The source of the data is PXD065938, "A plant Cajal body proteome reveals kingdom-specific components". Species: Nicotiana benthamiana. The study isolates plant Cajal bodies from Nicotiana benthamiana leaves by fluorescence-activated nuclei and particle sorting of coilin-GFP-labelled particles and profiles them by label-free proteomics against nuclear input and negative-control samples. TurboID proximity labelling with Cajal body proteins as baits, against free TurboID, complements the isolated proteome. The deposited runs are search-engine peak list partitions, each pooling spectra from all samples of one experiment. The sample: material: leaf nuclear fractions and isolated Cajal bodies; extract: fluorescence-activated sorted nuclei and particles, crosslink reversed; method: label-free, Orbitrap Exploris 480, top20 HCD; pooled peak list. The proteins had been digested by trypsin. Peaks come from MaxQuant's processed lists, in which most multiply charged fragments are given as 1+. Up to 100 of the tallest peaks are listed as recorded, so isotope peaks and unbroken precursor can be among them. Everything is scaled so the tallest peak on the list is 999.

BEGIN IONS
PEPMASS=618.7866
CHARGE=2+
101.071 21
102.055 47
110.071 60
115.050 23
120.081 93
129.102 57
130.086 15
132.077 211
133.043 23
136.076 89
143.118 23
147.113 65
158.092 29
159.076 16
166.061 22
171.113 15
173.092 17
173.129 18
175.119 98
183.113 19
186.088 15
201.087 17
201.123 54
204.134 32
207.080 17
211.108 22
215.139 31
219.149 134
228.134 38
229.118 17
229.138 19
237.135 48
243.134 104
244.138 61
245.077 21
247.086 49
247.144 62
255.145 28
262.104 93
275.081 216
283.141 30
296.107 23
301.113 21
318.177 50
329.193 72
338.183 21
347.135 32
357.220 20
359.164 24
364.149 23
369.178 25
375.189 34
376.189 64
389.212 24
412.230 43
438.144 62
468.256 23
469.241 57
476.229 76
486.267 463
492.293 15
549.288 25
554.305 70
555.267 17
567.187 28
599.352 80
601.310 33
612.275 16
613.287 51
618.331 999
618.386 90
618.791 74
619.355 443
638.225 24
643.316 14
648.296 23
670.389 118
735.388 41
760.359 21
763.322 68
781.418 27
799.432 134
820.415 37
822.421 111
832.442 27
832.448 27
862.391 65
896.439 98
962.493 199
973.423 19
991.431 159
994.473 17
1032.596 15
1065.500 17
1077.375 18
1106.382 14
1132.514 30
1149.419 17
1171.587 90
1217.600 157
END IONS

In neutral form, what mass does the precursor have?
The expression (m/z − 1.00728) × 2 evaluates to 1235.559 Da.

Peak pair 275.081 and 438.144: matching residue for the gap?
A residue mass of 163.063, that of tyrosine (Y), matches the observed gap of 163.063.

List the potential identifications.
1. NC[Carbamidomethyl]YEALPANGK [0.99]

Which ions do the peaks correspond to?
147.113 y1, 204.134 y2, 318.177 y3, 389.212 y4, 486.267 y5, 599.352 y6, 670.389 y7, 799.432 y8, 962.493 y9, 275.081 b2, 438.144 b3, 567.187 b4, 638.225 b5, 129.102 y1-18, 130.086 y1-17, 469.241 y5-17, 781.418 y8-18, 247.086 a2, 618.791 precursor^2, 283.141 int. PAN, 364.149 int. YEA, 102.055 imm E, 133.043 imm C(cam), 136.076 imm Y

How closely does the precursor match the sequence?
m/z (calc) = 618.7875; error = -1.5 ppm.

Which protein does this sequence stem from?
Caffeic acid 3-O-methyltransferase (LOC104210365, A0A1U7UN20, Nicotiana sylvestris), residues 282 to 292 (not unique: other genes encoding it, 4).

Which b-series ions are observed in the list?
b2, b3, b4 and b5.

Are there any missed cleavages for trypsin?
Count: 0.